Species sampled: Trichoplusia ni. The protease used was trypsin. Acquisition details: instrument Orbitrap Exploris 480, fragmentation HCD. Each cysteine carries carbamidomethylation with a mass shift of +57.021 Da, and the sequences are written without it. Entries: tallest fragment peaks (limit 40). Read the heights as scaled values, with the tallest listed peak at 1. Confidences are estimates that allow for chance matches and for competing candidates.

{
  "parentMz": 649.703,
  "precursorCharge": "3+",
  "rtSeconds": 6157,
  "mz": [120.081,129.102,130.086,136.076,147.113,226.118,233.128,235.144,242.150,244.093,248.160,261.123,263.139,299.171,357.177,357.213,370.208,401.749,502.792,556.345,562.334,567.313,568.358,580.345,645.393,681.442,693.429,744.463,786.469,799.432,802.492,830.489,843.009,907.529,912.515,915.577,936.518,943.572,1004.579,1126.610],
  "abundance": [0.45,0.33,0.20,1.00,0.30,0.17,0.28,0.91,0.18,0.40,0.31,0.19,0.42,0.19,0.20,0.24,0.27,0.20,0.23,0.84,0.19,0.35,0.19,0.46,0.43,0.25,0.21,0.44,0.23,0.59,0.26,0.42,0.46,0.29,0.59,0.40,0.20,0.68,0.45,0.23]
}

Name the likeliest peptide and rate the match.
QAVAPLLQDVINEPALQK
Assignment confidence: confident, 99%

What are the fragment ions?
* 147.113 = y1 +K
* 556.345 = y5
* 799.432 = y7 +NE
* 912.515 = y8 +I
* 1126.610 = y10 +DV
* 299.171 = b3 +QAV
* 370.208 = b4 +A
* 580.345 = b6 +PL
* 693.429 = b7 +L
* 936.518 = b9 +QD
* 129.102 = y1-H2O
* 130.086 = y1-NH3
* 562.334 = b6-H2O
* 242.150 = internal AVA
* 357.177 = internal LQD
* 567.313 = internal PLLQD

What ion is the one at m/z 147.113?
m/z 147.113 is identified as y1, representing the last residue (K), charge 1+.

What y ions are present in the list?
y1, y5, y7, y8 and y10.

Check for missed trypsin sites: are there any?
Missed cleavages: none.

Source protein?
Conserved oligomeric Golgi complex subunit 2 (LOC113498660, A0A7E5W2Q7), residues 243 to 260.